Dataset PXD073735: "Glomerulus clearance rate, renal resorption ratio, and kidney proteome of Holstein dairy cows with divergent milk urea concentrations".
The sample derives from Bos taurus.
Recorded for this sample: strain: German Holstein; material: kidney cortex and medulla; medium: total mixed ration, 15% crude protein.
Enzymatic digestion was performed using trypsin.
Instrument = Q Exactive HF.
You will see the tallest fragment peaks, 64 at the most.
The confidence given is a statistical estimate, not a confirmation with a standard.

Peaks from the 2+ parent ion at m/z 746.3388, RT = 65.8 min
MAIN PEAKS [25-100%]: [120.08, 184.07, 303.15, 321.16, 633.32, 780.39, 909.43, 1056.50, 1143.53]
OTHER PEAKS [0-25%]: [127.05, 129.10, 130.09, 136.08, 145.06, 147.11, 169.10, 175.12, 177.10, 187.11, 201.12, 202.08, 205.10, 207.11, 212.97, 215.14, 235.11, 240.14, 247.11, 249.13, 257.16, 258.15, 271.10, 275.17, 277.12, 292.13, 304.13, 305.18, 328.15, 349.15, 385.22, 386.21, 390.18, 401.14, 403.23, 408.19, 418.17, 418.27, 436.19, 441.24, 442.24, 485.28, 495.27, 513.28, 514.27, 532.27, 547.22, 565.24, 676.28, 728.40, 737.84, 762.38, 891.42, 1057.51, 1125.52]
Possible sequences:
  GSGFSFEFTEQQK, 0.99
Modifications: none | Formula: C67H94N16O23 | Calculated mass: 1490.6678 Da | Matched intensity: 75% | Protein's organism: Bos taurus | Specificity: one end was not made by the enzyme
Marked peaks: 120.08 -> imm. F; 127.05 -> b2-H2O; 129.10 -> y1-H2O; 130.09 -> y1-NH3; 145.06 -> b2; 147.11 -> y1; 177.10 -> internal-GF-CO; 184.07 -> b3-H2O; 202.08 -> b3; 205.10 -> internal-GF; 207.11 -> internal-FS-CO; 235.11 -> internal-FS; 249.13 -> internal-FT; 257.16 -> y2-H2O; 258.15 -> y2-NH3; 275.17 -> y2; 277.12 -> internal-FE; 292.13 -> internal-SGF; 321.16 -> a4; 349.15 -> b4; 385.22 -> y3-H2O; 386.21 -> y3-NH3; 403.23 -> y3; 408.19 -> a5; 418.17 -> b5-H2O; 436.19 -> b5; 514.27 -> y4-H2O; 532.27 -> y4; 565.24 -> b6-H2O; 633.32 -> y5; 737.84 -> prec-NH3++; 762.38 -> y6-H2O; 780.39 -> y6; 891.42 -> y7-H2O; 909.43 -> y7; 1056.50 -> y8; 1125.52 -> y9-H2O; 1143.53 -> y9